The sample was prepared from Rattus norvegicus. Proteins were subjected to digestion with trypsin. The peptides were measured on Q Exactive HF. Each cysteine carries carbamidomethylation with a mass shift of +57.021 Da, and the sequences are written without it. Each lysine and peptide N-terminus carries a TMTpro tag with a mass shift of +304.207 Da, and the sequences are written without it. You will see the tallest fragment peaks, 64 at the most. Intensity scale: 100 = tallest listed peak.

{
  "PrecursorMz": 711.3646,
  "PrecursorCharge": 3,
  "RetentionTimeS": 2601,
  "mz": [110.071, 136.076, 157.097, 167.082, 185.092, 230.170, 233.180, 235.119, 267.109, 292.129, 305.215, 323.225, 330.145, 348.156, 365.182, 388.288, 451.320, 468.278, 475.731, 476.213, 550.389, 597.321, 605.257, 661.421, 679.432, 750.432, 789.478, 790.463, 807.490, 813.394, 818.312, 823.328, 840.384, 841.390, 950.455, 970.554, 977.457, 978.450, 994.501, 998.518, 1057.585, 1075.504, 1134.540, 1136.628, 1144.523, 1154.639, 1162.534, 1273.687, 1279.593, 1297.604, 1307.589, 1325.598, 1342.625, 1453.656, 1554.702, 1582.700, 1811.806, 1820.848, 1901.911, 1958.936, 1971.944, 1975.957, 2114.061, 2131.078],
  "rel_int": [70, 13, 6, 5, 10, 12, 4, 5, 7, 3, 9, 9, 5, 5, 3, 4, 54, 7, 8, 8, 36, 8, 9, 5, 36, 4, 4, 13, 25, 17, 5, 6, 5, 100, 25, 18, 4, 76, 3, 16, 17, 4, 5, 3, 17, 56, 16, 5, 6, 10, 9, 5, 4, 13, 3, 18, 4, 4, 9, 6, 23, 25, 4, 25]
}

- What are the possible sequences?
  YEDEHPSYQEVK
Confidence: very strong, 99%
Close rivals: nothing close

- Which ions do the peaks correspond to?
  110.071: immonium H
136.076: immonium Y
157.097: int. PS-CO
167.082: int. PS-H2O
185.092: int. PS
235.119: int. HP
267.109: int. EH
292.129: int. YQ
305.215: tag ion
330.145: int. PSY-H2O
348.156: int. PSY
451.320: y1
468.278: b1
476.213: int. PSYQ
550.389: y2
597.321: b2
605.257: int. PSYQE
661.421: y3-H2O
679.432: y3
789.478: y4-H2O
790.463: y4-NH3
807.490: y4
813.394: a4
841.390: b4
950.455: a5
970.554: y5
978.450: b5
1057.585: y6
1075.504: b6
1134.540: a7
1136.628: y7-H2O
1144.523: b7-H2O
1154.639: y7
1162.534: b7
1273.687: y8-H2O
1297.604: a8
1307.589: b8-H2O
1325.598: b8
1453.656: b9
1554.702: a10
1582.700: b10

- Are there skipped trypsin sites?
  None were missed.

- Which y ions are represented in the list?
  y1, y2, y3, y4, y5, y6 and y7.